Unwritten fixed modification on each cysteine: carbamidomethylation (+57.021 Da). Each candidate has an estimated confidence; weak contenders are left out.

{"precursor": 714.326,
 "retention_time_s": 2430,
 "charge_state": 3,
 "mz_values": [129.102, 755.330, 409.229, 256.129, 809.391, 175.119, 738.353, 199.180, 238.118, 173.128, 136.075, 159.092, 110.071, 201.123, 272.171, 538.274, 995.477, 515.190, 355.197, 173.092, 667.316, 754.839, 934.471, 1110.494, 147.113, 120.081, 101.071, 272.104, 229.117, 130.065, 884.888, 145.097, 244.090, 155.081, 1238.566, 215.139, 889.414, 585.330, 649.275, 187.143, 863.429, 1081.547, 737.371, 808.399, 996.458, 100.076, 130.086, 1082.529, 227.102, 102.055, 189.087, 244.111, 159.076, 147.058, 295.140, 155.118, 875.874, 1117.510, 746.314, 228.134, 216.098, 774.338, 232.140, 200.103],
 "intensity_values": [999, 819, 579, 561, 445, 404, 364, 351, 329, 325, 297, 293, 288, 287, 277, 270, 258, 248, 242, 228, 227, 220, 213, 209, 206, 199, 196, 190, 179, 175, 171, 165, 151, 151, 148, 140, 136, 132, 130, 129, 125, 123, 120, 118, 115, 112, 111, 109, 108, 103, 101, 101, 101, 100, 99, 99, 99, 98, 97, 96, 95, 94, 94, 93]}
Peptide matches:
#1 ATTVTGTPCQEWAAQ(+0.98)EPHR: confident
Modified residues: deamidation on Q15; Elemental formula: C90H137N27O32S; Calculated monoisotopic mass: 2139.9644 Da; From protein: Apolipoprotein(a) (LPA, P08519); Protein's organism: Homo sapiens
Fragment annotation: imm. Q (101.071), imm. E (102.055), imm. H (110.071), a2 (145.097), b2-H2O (155.081), internal TG (159.076), imm. W (159.092), b2 (173.092), internal TV-CO (173.128), y1 (175.119), internal TV (201.123), internal EP (227.102), b3-H2O (256.129), b4-H2O (355.197), y3 (409.229), internal PCQE (515.190), y4 (538.274), y5 (667.316), y6 (738.353), y12++ (755.330), y7 (809.391), y15++ (884.888), b9 (889.414), y8 (995.477)

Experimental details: This one is from Homo sapiens. Sample conditions: material: ejaculated spermatozoa. Digested with trypsin. Precursors were fragmented using HCD.